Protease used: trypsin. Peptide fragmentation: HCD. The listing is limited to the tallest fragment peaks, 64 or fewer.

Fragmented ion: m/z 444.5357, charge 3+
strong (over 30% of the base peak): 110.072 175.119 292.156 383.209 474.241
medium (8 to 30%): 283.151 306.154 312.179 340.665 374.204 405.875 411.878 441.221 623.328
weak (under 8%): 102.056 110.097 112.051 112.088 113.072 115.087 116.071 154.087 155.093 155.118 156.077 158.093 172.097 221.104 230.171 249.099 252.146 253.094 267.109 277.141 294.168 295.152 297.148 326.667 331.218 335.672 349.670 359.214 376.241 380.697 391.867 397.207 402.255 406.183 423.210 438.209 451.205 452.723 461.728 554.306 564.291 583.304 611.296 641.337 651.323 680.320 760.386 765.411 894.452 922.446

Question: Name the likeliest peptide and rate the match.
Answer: (tmt)-EDHS(ph)LEHR (prob. 99%)

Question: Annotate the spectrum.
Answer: 102.056: immonium E, 110.072: immonium H, 112.088: immonium R-NH3, 158.093: y1-NH3, 175.119: y1, 230.171: whole tag, 249.099: internal EH-H2O, 253.094: internal DH, 267.109: internal EH, 294.168: y2-H2O, 295.152: y2-NH3, 297.148: b3-H2O++, 306.154: b3++, 312.179: y2, 331.218: a1, 340.665: b4-H3PO4++, 359.214: b1, 380.697: y6-H3PO4++, 397.207: b5-H3PO4++, 411.878: prec-H3PO4+++, 423.210: y3-H2O, 438.209: y7-H3PO4++, 441.221: y3, 461.728: b6-H3PO4++, 474.241: b2, 554.306: y4, 583.304: a3, 611.296: b3, 623.328: y5-H3PO4, 680.320: b4-H3PO4, 760.386: y6-H3PO4, 922.446: b6-H3PO4